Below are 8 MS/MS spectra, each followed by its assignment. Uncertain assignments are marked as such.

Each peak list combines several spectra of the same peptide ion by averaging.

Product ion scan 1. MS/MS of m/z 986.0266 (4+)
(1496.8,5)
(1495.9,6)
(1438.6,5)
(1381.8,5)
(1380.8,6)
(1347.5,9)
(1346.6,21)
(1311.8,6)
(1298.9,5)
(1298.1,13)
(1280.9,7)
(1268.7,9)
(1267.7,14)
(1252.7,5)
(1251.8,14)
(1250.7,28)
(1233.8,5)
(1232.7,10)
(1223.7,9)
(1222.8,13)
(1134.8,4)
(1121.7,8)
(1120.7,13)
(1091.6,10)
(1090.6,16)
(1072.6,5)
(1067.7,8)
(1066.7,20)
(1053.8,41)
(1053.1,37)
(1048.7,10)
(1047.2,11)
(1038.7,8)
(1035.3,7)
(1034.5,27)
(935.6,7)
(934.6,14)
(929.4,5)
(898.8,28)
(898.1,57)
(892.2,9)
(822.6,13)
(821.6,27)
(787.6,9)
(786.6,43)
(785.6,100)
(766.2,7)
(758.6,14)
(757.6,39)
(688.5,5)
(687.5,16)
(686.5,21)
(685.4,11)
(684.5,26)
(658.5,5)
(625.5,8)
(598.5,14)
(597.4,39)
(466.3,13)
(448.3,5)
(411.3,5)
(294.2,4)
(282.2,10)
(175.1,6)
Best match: VRDTTLVPPSPSPPETSLPLTFLDIFWLHSPPVER
P(correct): 99%
Bond coverage: 15 of 34
Fragment ions:
  175.1 y1
  411.3 y7^2
  597.4 y5
  598.5 y5 iso1
  658.5 a6
  684.5 y6
  685.4 y6 iso1
  686.5 b6
  757.6 a7
  785.6 b7
  786.6 b7 iso1
  821.6 y7
  822.6 y7 iso1
  898.1 y23^3
  934.6 y8
  935.6 y8 iso1
  1034.5 y17^2 or b20-H2O^2
  1038.7 a10
  1048.7 b10-H2O
  1053.1 y28^3
  1066.7 b10
  1067.7 b10 iso1
  1090.6 y18^2
  1120.7 y9
  1121.7 y9 iso1
  1222.8 a12
  1232.7 b12-H2O
  1250.7 b12
  1251.8 b12 iso1
  1267.7 y10
  1268.7 y10 iso1
  1298.1 y22^2
  1346.6 y23^2
  1380.8 y11
  1381.8 y11 iso1
  1438.6 y25^2
  1495.9 y12
  1496.8 y12 iso1

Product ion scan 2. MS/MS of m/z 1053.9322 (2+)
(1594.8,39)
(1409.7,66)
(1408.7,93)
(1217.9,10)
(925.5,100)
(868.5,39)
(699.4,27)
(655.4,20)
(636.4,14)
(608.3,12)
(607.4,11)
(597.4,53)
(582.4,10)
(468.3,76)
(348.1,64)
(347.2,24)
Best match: YDSFWC[Carbamidomethyl]C[Carbamidomethyl]YGTGIESFSK
P(correct): 90%
Bond coverage: 6 of 16
Fragment ions:
  348.1 b3-H2O
  468.3 y4
  597.4 y5
  699.4 b5
  868.5 y8
  925.5 y9
  1408.7 y12
  1409.7 y12 iso1
  1594.8 y13

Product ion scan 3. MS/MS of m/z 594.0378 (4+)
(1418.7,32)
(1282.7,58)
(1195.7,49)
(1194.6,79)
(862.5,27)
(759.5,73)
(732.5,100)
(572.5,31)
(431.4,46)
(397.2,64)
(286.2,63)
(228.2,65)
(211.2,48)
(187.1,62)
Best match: VTVQGEVIEHSFGEEHLC[Carbamidomethyl]FR
P(correct): 60%
Next best: none of these 40%
Fragment ions:
  431.4 y6^2
  732.5 y5
  1194.6 y9
  1195.7 y9 iso1
  1418.7 y11

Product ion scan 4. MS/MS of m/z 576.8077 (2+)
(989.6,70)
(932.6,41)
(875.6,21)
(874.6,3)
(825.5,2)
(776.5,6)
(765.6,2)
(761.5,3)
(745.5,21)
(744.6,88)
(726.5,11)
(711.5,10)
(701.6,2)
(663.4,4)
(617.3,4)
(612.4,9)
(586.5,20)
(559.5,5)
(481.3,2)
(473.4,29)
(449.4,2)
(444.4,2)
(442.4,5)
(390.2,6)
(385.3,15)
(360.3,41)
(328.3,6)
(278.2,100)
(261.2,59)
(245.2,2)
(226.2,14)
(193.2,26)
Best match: YGGMGTLLVNK
P(correct): 99%
Bond coverage: 8 of 10
Fragment ions:
  193.2 a2
  261.2 y2
  278.2 b3
  360.3 y3
  473.4 y4
  586.5 y5
  663.4 b7-NH3
  726.5 y7-H2O
  744.6 y7
  745.5 y7 iso1
  776.5 b8-NH3
  874.6 b9-H2O
  875.6 y8
  932.6 y9
  989.6 y10

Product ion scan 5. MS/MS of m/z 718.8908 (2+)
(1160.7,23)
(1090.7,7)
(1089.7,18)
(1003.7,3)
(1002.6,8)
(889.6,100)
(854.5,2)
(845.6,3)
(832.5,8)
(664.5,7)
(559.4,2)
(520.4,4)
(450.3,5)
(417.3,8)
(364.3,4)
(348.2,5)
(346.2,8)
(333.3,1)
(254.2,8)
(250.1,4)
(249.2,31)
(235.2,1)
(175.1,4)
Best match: YLASLPQTLSTSR
P(correct): 99%
Bond coverage: 7 of 12
Fragment ions:
  175.1 y1
  249.2 a2
  346.2 y3-NH3
  348.2 b3
  417.3 b4-H2O
  450.3 y4
  520.4 a5
  664.5 y6
  889.6 y8
  1002.6 y9
  1003.7 y9 iso1
  1089.7 y10
  1090.7 y10 iso1
  1160.7 y11

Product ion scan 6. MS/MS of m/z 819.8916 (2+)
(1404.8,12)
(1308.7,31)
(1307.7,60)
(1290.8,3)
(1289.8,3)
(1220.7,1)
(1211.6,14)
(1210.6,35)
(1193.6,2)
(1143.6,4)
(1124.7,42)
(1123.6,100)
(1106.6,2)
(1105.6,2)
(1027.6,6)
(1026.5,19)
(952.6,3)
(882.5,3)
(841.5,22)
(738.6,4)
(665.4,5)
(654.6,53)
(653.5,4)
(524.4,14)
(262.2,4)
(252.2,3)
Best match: YAPPSPGQTSEVYSR
P(correct): 99%
Bond coverage: 10 of 14
Fragment ions:
  262.2 y2
  524.4 y4
  653.5 y5
  654.6 y12^2
  738.6 y14^2
  841.5 y7
  882.5 b9-NH3
  952.6 y8-NH3
  1026.5 y9
  1027.6 y9 iso1
  1105.6 y10-H2O
  1106.6 y10-NH3
  1123.6 y10
  1124.7 y10 iso1
  1193.6 y11-NH3
  1210.6 y11
  1211.6 y11 iso1
  1289.8 y12-H2O
  1290.8 y12-NH3
  1307.7 y12
  1308.7 y12 iso1
  1404.8 y13

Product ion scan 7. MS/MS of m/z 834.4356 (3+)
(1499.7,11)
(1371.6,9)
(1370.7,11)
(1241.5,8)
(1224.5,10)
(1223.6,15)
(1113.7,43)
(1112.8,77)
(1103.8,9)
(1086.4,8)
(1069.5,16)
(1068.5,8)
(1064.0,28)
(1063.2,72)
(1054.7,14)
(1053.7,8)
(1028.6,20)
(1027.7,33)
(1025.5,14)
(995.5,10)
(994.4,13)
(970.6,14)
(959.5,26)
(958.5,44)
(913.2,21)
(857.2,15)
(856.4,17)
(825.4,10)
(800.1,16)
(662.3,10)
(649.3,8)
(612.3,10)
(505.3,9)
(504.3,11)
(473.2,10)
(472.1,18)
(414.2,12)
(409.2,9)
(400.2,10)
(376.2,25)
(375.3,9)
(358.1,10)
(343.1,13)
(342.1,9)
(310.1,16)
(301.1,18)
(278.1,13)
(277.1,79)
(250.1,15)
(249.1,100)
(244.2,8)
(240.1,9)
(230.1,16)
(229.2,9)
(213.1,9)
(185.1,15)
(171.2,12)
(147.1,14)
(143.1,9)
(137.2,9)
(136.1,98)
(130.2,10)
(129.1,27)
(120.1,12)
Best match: YLVAN[Deamidated]DLLVEFHQPVQEETKK
P(correct): 99%
Bond coverage: 12 of 20
Fragment ions:
  120.1 Imm-F
  136.1 Imm-Y
  147.1 y1
  249.1 a2
  277.1 b2
  358.1 b3-H2O or y3-H2O
  376.2 y3 or b3
  612.3 y10^2
  649.3 a6
  800.1 y13^2
  856.4 y14^2
  913.2 y15^2
  958.5 y8
  959.5 y8 iso1
  970.6 y16^2
  1027.7 y17^2
  1054.7 b18-H2O^2 or y18-H2O^2
  1063.2 y18^2 or b18^2
  1068.5 y9-H2O
  1069.5 y9-NH3
  1086.4 y9
  1112.8 y19^2
  1223.6 y10
  1224.5 y10 iso1
  1370.7 y11
  1371.6 y11 iso1
  1499.7 y12

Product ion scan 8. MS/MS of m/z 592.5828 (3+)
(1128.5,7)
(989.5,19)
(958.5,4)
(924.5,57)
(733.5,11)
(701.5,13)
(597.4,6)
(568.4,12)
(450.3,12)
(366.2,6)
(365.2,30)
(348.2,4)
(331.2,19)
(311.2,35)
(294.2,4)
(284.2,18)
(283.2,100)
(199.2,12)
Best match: YFIC[Carbamidomethyl]GFPGHC[Carbamidomethyl]DAGM[Oxidation]K
P(correct): 60%
Next best: none of these 40%
Fragment ions:
  283.2 a2
  294.2 y2
  311.2 b2
  568.4 y10^2
  733.5 y13^2
  924.5 b8-H2O

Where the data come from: Organism of origin: Zea mays. Peptide fragmentation: HCD. Fragments were measured at unit resolution, so match them within 0.5 m/z.